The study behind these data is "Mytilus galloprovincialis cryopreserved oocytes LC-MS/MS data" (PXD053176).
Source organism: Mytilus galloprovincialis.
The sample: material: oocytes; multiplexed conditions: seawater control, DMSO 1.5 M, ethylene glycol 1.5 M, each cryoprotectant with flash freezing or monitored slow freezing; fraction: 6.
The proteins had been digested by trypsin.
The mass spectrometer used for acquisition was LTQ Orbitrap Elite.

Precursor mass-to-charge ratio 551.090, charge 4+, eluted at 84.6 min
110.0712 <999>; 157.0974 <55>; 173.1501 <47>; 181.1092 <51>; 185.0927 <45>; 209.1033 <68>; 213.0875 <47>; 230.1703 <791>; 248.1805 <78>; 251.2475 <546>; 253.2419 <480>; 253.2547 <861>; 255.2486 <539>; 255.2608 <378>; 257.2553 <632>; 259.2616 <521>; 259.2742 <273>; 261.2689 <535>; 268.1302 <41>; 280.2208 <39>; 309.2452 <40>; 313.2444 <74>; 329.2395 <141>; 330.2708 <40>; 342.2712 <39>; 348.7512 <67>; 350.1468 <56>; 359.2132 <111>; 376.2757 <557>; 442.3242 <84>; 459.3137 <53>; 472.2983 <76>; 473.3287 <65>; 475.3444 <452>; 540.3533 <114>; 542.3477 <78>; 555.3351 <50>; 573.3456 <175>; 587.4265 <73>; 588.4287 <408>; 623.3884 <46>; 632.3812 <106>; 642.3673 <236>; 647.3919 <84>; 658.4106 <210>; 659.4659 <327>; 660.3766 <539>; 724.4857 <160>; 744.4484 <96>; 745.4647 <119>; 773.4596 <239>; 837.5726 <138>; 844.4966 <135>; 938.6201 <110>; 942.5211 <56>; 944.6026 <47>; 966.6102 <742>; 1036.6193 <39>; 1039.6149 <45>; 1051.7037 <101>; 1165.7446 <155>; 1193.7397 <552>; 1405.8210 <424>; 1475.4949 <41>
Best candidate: [+229.1629]-K[+229.1629]HLEINPDHAIVK[+229.1629]
Assignment confidence: 0.99
Could also be: none in contention
Molecular formula: C92[13C]12H172N23[15N]3O25 | Observed mass: 2200.331 Da | Order taken from the database: P7-D8
Identified fragments: y1 at 376.2757, y2 at 475.3444, y3 at 588.4287, y4 at 659.4659, b1 at 587.4265, b2 at 724.4857, b3 at 837.5726, b4 at 966.6102, b5(2+) at 540.3533, b6 at 1193.7397, b8 at 1405.8210, a4 at 938.6201, a6 at 1165.7446, int. PDH at 350.1468, imm H at 110.0712, tag ion at 230.1703